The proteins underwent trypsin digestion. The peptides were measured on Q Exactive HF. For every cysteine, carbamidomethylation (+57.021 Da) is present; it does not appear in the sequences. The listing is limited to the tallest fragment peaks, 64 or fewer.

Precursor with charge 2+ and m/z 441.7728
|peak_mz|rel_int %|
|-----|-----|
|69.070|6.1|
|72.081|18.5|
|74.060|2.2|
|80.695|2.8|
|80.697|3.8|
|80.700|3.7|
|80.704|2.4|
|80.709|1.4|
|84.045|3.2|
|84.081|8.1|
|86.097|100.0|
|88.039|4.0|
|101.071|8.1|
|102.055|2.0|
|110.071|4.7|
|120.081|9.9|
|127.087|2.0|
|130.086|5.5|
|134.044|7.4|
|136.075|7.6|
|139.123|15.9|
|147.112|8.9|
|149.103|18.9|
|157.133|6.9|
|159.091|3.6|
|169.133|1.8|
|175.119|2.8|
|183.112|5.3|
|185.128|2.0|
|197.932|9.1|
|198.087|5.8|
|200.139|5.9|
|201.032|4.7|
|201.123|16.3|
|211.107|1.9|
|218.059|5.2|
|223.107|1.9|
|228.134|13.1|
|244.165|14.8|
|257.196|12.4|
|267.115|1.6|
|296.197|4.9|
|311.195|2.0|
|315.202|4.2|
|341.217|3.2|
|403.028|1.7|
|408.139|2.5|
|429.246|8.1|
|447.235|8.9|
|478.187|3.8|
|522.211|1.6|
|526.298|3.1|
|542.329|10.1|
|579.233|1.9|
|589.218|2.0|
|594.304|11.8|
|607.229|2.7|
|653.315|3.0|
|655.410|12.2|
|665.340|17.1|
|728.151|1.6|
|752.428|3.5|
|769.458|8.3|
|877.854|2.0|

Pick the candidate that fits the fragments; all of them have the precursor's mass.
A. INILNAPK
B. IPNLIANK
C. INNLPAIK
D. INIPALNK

Option A, INILNAPK.

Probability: 99%
Fragment ions:
* 86.097 = imm(L/I)
* 244.165 = y2
* 228.134 = b2
* 655.410 = y6
* 542.329 = y5
* 147.112 = y1
* 769.458 = y7
* 84.081 = imm(K-17)
* 429.246 = y4
* 200.139 = a2
* 130.086 = y1-17
* 315.202 = y3
* 752.428 = y7-17
* 341.217 = b3
* 211.107 = b2-17